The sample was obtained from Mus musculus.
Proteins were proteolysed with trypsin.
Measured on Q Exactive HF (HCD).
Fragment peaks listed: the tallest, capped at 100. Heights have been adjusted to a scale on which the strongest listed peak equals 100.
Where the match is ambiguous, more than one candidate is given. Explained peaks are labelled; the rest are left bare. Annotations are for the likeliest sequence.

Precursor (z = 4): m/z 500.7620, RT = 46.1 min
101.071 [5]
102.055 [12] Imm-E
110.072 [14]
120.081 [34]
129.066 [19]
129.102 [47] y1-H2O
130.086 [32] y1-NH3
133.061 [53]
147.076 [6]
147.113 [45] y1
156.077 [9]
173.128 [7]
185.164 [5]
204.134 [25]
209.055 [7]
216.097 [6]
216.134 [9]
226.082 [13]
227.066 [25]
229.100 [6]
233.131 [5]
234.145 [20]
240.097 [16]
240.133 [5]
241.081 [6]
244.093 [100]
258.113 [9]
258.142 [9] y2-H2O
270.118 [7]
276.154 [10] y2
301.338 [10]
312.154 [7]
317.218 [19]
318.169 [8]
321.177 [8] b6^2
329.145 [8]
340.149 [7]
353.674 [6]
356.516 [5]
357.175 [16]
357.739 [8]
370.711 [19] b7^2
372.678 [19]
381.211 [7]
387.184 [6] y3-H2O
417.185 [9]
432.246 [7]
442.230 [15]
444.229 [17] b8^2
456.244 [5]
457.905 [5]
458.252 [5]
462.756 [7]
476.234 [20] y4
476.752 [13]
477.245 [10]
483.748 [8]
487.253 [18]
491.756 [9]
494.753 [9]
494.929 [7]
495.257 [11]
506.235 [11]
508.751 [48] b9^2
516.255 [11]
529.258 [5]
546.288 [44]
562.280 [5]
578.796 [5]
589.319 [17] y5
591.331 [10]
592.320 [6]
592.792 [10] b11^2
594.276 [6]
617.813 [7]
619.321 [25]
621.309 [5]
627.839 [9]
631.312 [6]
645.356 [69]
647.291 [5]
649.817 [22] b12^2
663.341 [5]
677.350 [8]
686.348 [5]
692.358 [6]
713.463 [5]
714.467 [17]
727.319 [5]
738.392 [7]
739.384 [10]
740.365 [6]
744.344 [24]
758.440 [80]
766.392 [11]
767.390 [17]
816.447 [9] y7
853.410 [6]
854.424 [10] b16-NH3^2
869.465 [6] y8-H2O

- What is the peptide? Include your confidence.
  - RRAAGEVM(ox)EPANLLAEEK - 99%

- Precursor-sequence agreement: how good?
  theoretical_mz=500.7612; error=+1.6 ppm.

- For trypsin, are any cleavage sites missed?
  Yes: after R1 and R2 (2 in all).

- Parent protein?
  V-type proton ATPase subunit D (Atp6v1d, P57746), residues 223 to 240.